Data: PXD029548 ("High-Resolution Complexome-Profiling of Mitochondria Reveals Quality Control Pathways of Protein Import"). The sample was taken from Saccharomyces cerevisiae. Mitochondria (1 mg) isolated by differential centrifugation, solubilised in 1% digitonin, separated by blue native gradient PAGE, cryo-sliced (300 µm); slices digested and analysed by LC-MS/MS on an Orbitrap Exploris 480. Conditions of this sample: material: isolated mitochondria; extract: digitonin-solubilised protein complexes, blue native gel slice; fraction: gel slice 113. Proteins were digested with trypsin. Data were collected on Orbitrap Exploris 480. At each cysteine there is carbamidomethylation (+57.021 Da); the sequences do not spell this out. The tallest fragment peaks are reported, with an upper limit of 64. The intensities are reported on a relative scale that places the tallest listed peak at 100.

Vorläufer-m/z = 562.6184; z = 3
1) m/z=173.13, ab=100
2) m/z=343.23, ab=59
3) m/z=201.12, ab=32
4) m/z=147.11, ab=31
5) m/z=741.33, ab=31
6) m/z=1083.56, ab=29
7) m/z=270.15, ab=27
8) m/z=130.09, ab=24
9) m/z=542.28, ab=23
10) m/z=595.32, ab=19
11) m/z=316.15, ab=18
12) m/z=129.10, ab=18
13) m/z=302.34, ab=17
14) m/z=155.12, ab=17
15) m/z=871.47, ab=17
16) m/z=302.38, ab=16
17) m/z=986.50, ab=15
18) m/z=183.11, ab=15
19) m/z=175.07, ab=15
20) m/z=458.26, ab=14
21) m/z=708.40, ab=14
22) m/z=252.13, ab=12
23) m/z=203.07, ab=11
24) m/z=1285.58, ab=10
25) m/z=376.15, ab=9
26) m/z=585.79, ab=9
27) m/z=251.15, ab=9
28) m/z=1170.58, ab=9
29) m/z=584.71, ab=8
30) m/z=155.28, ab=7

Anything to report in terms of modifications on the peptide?
Negative.

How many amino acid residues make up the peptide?
Length: 15 residues.

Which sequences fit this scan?
LSSLDSPDYLHDPVK
How sure: confident, 99%

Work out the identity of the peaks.
173.13 a2, 343.23 y3, 201.12 b2, 147.11 y1, 741.33 int(PDYLHD), 1083.56 y9, 270.15 b3-H2O, 130.09 y1-NH3, 542.28 y9 2+, 595.32 y5, 316.15 int(SLD), 129.10 y1-H2O, 871.47 y7, 986.50 y8, 183.11 b2-H2O, 175.07 int(SS), 458.26 y4, 708.40 y6, 203.07 int(DS), 376.15 int(PDY), 585.79 y10 2+, 251.15 int(LH), 1170.58 y10

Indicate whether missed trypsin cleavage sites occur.
Count: 0.

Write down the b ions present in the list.
b2.

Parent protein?
D-lactate dehydrogenase [cytochrome] 1, mitochondrial (DLD1, P32891), residues 92 to 106.